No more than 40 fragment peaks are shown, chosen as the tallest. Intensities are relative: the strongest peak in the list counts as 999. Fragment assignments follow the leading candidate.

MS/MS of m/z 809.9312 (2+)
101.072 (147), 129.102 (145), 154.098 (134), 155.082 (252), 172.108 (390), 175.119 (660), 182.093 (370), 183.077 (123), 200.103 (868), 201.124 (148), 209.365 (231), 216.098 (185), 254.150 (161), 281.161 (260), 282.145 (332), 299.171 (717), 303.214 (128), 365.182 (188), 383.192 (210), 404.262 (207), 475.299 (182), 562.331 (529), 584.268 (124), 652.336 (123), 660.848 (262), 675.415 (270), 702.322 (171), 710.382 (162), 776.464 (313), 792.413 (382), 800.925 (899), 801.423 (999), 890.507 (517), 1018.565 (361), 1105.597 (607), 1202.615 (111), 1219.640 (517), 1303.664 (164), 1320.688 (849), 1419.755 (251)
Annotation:
* 175.119 = y1
* 303.214 = y2
* 404.262 = y3
* 475.299 = y4
* 562.331 = y5
* 675.415 = y6
* 776.464 = y7
* 890.507 = y8
* 1018.565 = y9
* 1105.597 = y10
* 1219.640 = y11
* 1320.688 = y12
* 660.848 = y12^2
* 1419.755 = y13
* 710.382 = y13^2
* 200.103 = b2
* 299.171 = b3
* 1202.615 = y11-NH3
* 1303.664 = y12-NH3
* 652.336 = y12-NH3^2
* 182.093 = b2-H2O
* 183.077 = b2-NH3
* 281.161 = b3-H2O
* 282.145 = b3-NH3
* 383.192 = b4-NH3
* 584.268 = b6-NH3
* 101.072 = a1
* 172.108 = a2
* 800.925 = parent-H2O^2
* 801.423 = parent-NH3^2
* 201.124 = VT internal
* 216.098 = TN internal
Sequence: QAVTNSQNTLSATKR (confidence 99%)
Modified residues: none; Elemental formula: C65H115N23O25; Calculated mass: 1617.8434 Da; Precursor mass error: +2.7 ppm; Intensity explained: 88%; Bond coverage: 13 of 14; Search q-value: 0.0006; Precursor neutral mass: 1617.848 Da

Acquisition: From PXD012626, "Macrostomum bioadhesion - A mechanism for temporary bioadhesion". The sample was prepared from Macrostomum lignano. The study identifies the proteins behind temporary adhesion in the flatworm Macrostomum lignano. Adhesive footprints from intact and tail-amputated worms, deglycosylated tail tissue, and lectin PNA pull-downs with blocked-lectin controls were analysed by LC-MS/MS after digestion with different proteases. Sample details: strain: DV1. Cleavage enzyme: trypsin. MS2 spectra: HCD, acquired on Q Exactive.